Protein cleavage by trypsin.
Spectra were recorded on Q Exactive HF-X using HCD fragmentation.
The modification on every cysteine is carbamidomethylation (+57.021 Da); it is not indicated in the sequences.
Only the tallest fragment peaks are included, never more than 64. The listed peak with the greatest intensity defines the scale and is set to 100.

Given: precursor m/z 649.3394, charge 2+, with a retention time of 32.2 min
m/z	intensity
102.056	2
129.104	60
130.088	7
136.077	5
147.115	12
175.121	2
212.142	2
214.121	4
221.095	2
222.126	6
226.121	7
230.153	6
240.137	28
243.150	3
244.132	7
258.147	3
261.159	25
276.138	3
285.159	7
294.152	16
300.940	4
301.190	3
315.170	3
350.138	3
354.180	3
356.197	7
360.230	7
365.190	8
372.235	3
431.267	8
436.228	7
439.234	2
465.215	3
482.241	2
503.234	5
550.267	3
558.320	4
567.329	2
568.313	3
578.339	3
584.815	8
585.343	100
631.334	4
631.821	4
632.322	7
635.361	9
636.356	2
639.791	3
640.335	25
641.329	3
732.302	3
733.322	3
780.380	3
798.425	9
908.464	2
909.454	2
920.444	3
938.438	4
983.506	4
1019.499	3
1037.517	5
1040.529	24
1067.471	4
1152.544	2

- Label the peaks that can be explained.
  147.115 y(1) +K
261.159 y(2) +N
360.230 y(3) +V
431.267 y(4) +A
578.339 y(5) +F
635.361 y(6) +G
798.425 y(7) +Y
983.506 y(9) +GQ
1040.529 y(10) +G
584.815 y(11)++ +K
258.147 b(2) +EK
315.170 b(3) +G
938.438 b(9)
1037.517 b(10) +V
129.104 y(1)-H2O
130.088 y(1)-NH3
243.150 y(2)-H2O
244.132 y(2)-NH3
909.454 y(8)-NH3
240.137 b(2)-H2O
354.180 b(4)-H2O
482.241 b(5)-H2O
920.444 b(9)-H2O
1019.499 b(10)-H2O
102.056 a(1)
230.153 a(2)
640.335 precursor-H2O++
214.121 internal VN
221.095 internal YG
276.138 internal GFA
285.159 internal AVN
136.077 imm Y

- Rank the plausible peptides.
  EKGGQYGFAVNK
Match confidence: high

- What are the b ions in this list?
  b2, b3, b9 and b10.

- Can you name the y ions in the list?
  y1, y2, y3, y4, y5, y6, y7, y9, y10 and y11.

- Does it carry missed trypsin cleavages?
  The enzyme failed to cut after K2, giving a count of 1.